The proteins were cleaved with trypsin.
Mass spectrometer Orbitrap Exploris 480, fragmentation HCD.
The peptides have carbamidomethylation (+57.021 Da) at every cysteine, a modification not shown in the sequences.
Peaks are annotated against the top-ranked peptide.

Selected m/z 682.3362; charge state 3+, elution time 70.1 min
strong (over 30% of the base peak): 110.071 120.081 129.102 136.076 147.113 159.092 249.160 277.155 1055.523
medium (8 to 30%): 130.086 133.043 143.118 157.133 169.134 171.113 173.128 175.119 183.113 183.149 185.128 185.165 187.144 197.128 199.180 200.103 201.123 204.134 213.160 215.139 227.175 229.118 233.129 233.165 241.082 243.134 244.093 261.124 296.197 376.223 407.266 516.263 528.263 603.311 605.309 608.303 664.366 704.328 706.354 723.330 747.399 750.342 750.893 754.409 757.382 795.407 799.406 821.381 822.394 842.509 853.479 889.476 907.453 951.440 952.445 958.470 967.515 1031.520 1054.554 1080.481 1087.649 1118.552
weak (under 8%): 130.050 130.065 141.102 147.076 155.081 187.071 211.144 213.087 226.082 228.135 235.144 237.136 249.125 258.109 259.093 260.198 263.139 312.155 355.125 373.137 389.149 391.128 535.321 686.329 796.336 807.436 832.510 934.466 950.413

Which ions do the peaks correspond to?
120.081 = immonium F, 129.102 = y(1)-H2O, 130.086 = y(1)-NH3, 136.076 = immonium Y, 147.113 = y(1), 204.134 = y(3)++, 249.160 = a(2), 260.198 = y(2), 277.155 = b(2), 355.125 = internal-EEN-H2O, 373.137 = internal-EEN, 376.223 = b(3), 389.149 = internal-MEQ, 407.266 = y(3), 528.263 = y(8)++, 535.321 = y(4), 664.366 = y(5), 747.399 = b(6), 795.407 = y(6), 796.336 = internal-PYMEQF, 958.470 = y(7), 1055.523 = y(8)

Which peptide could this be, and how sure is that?
LYVIEENEPYMEQFIK
ID confidence: 99%